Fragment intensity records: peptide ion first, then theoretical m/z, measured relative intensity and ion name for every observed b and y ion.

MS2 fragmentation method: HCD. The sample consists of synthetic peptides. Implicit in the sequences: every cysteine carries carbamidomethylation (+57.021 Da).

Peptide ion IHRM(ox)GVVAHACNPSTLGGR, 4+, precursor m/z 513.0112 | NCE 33
[175.119,13%](y1) [232.140,4%](y2) [251.150,7%](b2) [289.162,52%](y3) [339.852,11%](b9^3) [344.193,10%](y7^2)
[355.692,6%](b6^2) [402.246,41%](y4) [405.226,5%](b7^2) [416.874,7%](b11^3) [440.745,10%](b8^2) [454.889,17%](b12^3)
[503.294,81%](y5) [509.274,19%](b9^2) [544.793,21%](b10^2) [590.326,28%](y6) [600.298,8%](y17^3) [611.308,8%](b5)
[624.808,15%](b11^2) [645.984,7%](y18^3) [681.830,100%](b12^2) [687.378,24%](y7) [710.377,7%](b6) [730.356,3%](b13^2)
[773.872,4%](b14^2) [801.421,8%](y8) [880.482,11%](b8) [961.452,5%](y9) [1017.541,5%](b9)

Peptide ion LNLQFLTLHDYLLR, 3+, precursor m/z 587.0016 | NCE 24
[175.119,2%](y1) [228.134,54%](b2) [288.203,1%](y2) [341.218,17%](b3) [401.287,1%](y3) [408.722,5%](y6^2)
[465.264,4%](y7^2) [469.277,3%](b4) [515.788,18%](y8^2) [564.350,3%](y4) [572.330,21%](y9^2) [616.345,2%](b5)
[645.864,80%](y10^2) [679.377,6%](y5) [709.893,44%](y11^2) [766.435,100%](y12^2) [816.436,10%](y6) [823.457,42%](y13^2)
[929.520,3%](y7) [1030.568,6%](y8) [1143.652,2%](y9) [1290.720,3%](y10)

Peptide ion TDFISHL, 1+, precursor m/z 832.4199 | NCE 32
[217.082,23%](b2) [269.161,100%](y2) [356.193,94%](y3) [364.150,54%](b3) [469.277,13%](y4) [477.234,5%](b4)
[564.266,7%](b5) [616.345,23%](y5) [701.325,22%](b6)

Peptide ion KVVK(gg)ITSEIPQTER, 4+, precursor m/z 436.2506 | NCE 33
[175.119,23%](y1) [203.108,2%](y3^2) [228.171,5%](b2) [285.192,5%](b4^2) [304.162,10%](y2) [315.664,46%](y5^2)
[327.239,18%](b3) [341.734,2%](b5^2) [405.209,59%](y3) [435.774,2%](b7^2) [500.295,4%](b8^2) [533.268,38%](y4)
[569.377,17%](b4) [630.321,100%](y5) [682.461,13%](b5) [743.405,5%](y6) [783.509,3%](b6) [870.541,3%](b7)
[872.447,4%](y7) [959.479,4%](y8) [999.583,21%](b8) [1112.667,5%](b9)